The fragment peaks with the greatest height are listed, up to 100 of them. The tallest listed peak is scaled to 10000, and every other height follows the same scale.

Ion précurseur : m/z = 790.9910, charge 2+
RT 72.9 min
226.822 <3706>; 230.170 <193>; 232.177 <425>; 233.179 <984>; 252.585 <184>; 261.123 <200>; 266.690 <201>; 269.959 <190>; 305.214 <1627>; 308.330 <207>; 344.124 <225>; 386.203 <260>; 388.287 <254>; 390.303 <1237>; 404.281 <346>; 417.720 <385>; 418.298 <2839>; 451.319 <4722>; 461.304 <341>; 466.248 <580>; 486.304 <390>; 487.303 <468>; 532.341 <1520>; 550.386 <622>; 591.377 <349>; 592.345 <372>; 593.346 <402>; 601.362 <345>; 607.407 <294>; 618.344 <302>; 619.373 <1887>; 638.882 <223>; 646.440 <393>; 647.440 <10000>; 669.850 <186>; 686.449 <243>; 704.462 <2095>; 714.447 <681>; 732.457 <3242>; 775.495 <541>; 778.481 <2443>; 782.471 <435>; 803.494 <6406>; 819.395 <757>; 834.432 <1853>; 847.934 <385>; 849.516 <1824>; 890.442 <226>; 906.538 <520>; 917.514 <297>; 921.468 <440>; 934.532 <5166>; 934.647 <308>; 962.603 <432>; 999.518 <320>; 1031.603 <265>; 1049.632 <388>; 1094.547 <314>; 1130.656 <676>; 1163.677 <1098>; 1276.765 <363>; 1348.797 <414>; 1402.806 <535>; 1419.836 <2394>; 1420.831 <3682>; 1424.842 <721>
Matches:
- [+304.2071]-INSLAMPVK[+304.2071], probability 0.99
Formula: C59[13C]14H127N13[15N]4O18S | Precursor error: +3.6 ppm | Backbone bonds with an ion: 8 of 8 | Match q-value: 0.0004 | Neutral mass: 1579.967 Da
Ions assigned: 305.214 -> tag ion | 386.203 -> int. NSLA | 390.303 -> a1 | 418.298 -> b1 | 451.319 -> y1 | 532.341 -> b2 | 550.386 -> y2 | 591.377 -> a3 | 601.362 -> b3-H2O | 619.373 -> b3 | 647.440 -> y3 | 704.462 -> a4 | 714.447 -> b4-H2O | 732.457 -> b4 | 775.495 -> a5 | 778.481 -> y4 | 782.471 -> parent-NH3(2+) | 803.494 -> b5 | 849.516 -> y5 | 906.538 -> a6 | 917.514 -> b6-NH3 | 934.532 -> b6 | 962.603 -> y6 | 1049.632 -> y7 | 1130.656 -> b8 | 1163.677 -> y8

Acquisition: For digestion, trypsin was used. The instrument in this experiment was Orbitrap Fusion Lumos.